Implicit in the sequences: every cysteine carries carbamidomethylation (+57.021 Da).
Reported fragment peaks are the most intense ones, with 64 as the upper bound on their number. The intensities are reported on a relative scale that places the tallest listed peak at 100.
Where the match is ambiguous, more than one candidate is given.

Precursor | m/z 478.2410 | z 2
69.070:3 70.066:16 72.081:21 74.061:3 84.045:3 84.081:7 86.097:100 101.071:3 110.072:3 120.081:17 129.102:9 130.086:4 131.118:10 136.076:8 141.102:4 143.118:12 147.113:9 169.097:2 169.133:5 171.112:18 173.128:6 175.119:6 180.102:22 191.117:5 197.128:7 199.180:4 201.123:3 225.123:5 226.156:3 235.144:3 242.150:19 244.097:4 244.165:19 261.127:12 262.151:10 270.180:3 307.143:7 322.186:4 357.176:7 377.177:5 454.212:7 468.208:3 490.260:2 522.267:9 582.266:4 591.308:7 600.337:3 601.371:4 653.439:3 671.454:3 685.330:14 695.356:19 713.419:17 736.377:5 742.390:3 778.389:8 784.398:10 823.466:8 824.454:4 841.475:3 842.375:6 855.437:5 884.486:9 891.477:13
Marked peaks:
147.113 y_1+
307.143 y_2+
454.212 y_3+
582.266 y_4+
695.356 y_5+
261.127 b_2+
129.102 y_1-H2O+
130.086 y_1-NH3+
778.389 y_6-CH4SO+
197.128 b_2-CH4SO+
84.045 immonium Q-NH3
84.081 immonium K-NH3
86.097 immonium L/I
101.071 immonium Q
120.081 immonium F
ID: IM[Oxidation]LQFCK (0.99)
Modified residues: oxidation on M2; Elemental formula: C42H70N10O11S2; Explained intensity: 37%; Bonds covered: 5 of 6; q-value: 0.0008

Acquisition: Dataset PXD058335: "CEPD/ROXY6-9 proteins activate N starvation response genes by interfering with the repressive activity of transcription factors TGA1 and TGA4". The material is from Arabidopsis thaliana. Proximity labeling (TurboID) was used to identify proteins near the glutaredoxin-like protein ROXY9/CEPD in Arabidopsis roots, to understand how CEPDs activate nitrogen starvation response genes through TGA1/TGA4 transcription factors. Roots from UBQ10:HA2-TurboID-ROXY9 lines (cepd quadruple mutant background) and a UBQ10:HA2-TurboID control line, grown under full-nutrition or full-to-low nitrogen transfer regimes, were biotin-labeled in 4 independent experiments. Roots labeled with 150 µM biotin for 1 h; streptavidin bead enrichment of biotinylated proteins, SDS-PAGE in-gel trypsin digest, C18 StageTip cleanup; nanoLC-MS/MS on Q Exactive HF, DDA top10 HCD. Conditions of this sample: strain: Col-0; material: root; treatment: biotin 150 µM, 1 h; extract: streptavidin pull-down of biotinylated proteins. Protease for the digest: trypsin. MS used: Q Exactive HF. Note that fragments of known charge are reported as if singly charged.